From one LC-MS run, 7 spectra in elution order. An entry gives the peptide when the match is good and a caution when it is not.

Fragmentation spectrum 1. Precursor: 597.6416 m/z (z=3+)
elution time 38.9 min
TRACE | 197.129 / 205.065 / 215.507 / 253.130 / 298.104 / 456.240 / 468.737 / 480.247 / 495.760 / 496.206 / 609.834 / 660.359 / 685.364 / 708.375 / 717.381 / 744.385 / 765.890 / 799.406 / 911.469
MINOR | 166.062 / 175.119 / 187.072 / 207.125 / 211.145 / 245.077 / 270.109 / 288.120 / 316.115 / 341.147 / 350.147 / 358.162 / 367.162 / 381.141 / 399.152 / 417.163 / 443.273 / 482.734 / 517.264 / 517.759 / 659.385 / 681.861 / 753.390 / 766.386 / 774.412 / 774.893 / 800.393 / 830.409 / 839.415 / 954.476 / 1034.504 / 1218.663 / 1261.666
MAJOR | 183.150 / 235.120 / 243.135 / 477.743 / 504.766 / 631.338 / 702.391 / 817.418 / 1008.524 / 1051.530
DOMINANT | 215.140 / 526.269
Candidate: IEDATPIPHDGTTPK(carb)R 0.75
Assignments:
175.119,y(1)+
443.273,y(3)+
702.391,y(6)+
817.418,y(7)+
954.476,y(8)+
477.743,y(8)++
1051.530,y(9)+
526.269,y(9)++
1261.666,y(11)+
631.338,y(11)++
681.861,y(12)++
717.381,y(13)++
774.893,y(14)++
839.415,y(15)++
243.135,b(2)+
358.162,b(3)+
685.364,y(6)-NH3+
799.406,y(7)-H2O+
800.393,y(7)-NH3+
468.737,y(8)-H2O++
1034.504,y(9)-NH3+
517.264,y(9)-H2O++
517.759,y(9)-NH3++
708.375,y(13)-H2O++
765.890,y(14)-H2O++
766.386,y(14)-NH3++
830.409,y(15)-H2O++
215.140,a(2)+
183.150,internal PI-CO
187.072,internal DA
207.125,internal PH-CO
211.145,internal PI
235.120,internal PH
245.077,internal ED
270.109,internal DAT-H2O
288.120,internal DAT
298.104,internal EDA-H2O
316.115,internal EDA
350.147,internal PHD
417.163,internal EDAT

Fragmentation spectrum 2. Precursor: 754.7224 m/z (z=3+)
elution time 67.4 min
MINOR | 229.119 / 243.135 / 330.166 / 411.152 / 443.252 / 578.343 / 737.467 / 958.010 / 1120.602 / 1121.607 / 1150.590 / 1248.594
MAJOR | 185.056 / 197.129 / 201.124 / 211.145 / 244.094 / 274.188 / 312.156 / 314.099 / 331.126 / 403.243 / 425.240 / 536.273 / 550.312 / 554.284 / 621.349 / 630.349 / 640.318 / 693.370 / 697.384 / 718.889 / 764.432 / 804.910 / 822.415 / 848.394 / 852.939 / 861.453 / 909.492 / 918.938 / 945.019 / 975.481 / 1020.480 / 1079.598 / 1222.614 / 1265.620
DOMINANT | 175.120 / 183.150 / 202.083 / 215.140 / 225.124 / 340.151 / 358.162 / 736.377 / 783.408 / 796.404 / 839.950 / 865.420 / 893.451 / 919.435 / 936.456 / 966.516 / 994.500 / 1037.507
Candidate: SNEPILGDGEK(succ)IGLGVHEAAR 0.35
Assignments:
175.120,y(1)+
909.492,y(9)+
804.910,y(15)++
861.453,y(16)++
966.516,y(18)++
202.083,b(2)+
331.126,b(3)+
852.939,y(16)-NH3++
958.010,y(18)-NH3++
185.056,b(2)-NH3+
314.099,b(3)-NH3+
411.152,b(4)-NH3+

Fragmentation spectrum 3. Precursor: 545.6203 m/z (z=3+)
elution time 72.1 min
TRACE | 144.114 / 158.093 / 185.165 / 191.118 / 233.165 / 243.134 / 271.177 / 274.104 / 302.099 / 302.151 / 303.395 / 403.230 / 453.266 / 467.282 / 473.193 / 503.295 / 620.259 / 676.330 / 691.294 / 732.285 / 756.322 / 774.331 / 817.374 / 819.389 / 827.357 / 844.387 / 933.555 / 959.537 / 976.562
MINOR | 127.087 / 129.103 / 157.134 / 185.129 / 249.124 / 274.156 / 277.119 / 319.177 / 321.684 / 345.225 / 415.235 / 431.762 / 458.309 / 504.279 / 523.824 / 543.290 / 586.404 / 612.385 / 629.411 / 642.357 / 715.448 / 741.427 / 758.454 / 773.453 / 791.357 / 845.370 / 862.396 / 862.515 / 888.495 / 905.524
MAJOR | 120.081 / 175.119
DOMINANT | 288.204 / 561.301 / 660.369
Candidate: K(carb)FLEDDAIVGTDIR 0.65 / (carb)-KFLEDDAIVGTDIR 0.25
The peaks do not settle the modification site.
Assignments for the first candidate:
175.119,y(1)+
288.204,y(2)+
403.230,y(3)+
504.279,y(4)+
660.369,y(6)+
773.453,y(7)+
319.177,b(2)+
561.301,b(4)+
676.330,b(5)+
791.357,b(6)+
862.396,b(7)+
158.093,y(1)-NH3+
271.177,y(2)-NH3+
642.357,y(6)-H2O+
321.684,y(6)-H2O++
302.151,b(2)-NH3+
415.235,b(3)-NH3+
543.290,b(4)-H2O+
774.331,b(6)-NH3+
844.387,b(7)-H2O+
845.370,b(7)-NH3+
144.114,a(1)+
157.134,internal AI-CO
185.129,internal AI
243.134,internal LE
274.104,internal GTD
302.099,internal DDA
120.081,imm(F)

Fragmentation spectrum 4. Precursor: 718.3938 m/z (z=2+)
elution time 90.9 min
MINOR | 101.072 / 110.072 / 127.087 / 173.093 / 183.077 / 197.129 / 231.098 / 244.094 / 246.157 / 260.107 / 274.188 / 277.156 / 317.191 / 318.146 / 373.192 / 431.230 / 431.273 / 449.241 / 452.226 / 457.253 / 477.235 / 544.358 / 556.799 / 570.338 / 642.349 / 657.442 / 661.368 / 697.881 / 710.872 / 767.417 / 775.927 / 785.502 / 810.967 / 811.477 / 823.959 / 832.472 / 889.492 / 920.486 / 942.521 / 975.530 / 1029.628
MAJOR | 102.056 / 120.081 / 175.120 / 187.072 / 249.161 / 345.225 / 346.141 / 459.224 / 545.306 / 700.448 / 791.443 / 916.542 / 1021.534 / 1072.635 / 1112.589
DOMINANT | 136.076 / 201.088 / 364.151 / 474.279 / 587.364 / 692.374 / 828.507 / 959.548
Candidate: EAYIMQILGK(carb)AR 0.90
Assignments:
175.120,y(1)+
246.157,y(2)+
474.279,y(4)+
587.364,y(5)+
700.448,y(6)+
828.507,y(7)+
959.548,y(8)+
1072.635,y(9)+
201.088,b(2)+
364.151,b(3)+
477.235,b(4)+
457.253,y(4)-NH3+
570.338,y(5)-NH3+
811.477,y(7)-NH3+
942.521,y(8)-NH3+
183.077,b(2)-H2O+
346.141,b(3)-H2O+
459.224,b(4)-H2O+
102.056,a(1)+
173.093,a(2)+
449.241,a(4)+
249.161,internal YI-CO
260.107,internal MQ
277.156,internal YI
373.192,internal IMQ
101.072,imm(Q)
136.076,imm(Y)

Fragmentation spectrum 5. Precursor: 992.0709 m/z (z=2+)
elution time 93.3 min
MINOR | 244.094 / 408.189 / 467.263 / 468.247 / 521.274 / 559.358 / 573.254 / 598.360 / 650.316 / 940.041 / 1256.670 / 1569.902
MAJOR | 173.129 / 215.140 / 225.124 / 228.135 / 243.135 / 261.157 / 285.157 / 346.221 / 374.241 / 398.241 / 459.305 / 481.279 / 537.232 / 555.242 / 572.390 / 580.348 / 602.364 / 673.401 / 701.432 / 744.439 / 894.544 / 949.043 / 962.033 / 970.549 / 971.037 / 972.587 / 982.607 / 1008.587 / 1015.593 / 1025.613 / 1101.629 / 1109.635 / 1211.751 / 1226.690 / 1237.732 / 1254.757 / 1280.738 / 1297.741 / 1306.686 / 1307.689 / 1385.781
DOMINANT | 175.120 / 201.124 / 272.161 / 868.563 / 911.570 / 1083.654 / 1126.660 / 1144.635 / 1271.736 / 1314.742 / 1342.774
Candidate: TVAVNLAGIEGTLAAGK(carb)IGGK 0.90
Assignments:
261.157,y(3)+
374.241,y(4)+
602.364,y(6)+
673.401,y(7)+
744.439,y(8)+
1015.593,y(11)+
1144.635,y(12)+
1314.742,y(14)+
1385.781,y(15)+
201.124,b(2)+
272.161,b(3)+
598.360,b(6)+
467.263,b(5)-H2O+
468.247,b(5)-NH3+
580.348,b(6)-H2O+
173.129,a(2)+
228.135,internal IGG
285.157,internal AVN
398.241,internal AVNL

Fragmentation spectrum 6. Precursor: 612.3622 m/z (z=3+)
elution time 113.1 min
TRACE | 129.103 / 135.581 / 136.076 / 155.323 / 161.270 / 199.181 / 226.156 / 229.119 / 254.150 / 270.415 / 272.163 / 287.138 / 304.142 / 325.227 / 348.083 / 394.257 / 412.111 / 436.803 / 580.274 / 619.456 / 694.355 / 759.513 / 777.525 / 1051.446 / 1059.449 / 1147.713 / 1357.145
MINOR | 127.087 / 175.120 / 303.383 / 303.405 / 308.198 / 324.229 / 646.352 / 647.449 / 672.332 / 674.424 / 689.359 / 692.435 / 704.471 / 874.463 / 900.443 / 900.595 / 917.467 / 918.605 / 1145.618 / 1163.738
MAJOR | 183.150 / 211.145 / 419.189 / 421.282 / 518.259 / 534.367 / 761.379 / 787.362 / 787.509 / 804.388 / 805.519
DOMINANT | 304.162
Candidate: unknown

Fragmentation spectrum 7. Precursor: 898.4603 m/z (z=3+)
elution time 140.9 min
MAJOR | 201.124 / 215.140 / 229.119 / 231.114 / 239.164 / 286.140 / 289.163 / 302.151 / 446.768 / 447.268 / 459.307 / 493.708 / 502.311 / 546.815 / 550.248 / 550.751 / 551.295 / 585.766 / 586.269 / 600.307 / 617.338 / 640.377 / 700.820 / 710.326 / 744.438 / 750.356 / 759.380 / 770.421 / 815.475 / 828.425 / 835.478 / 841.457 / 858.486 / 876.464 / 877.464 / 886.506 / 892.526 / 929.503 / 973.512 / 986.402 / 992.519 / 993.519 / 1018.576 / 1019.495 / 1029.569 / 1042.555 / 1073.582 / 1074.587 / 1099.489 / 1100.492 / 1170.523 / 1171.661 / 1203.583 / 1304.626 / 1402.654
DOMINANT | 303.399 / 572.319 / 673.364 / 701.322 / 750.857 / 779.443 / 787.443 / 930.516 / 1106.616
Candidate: APDPAC(cam)NPYLAFTVM(ox)LAAGLDGVRR as its M+2 isotope 0.40
Assignments:
986.402,b(9)+
1099.489,b(10)+
1170.523,b(11)+
1100.492,b(10)+ M+1

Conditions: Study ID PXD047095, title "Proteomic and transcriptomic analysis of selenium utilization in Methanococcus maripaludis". Taxon: Methanococcus maripaludis. Recorded for this sample: strain: JJ (DSM 2067); genome: CP026606; material: cells; medium: McSe medium. Digestion was done with trypsin. Spectra were recorded on Q Exactive using HCD fragmentation.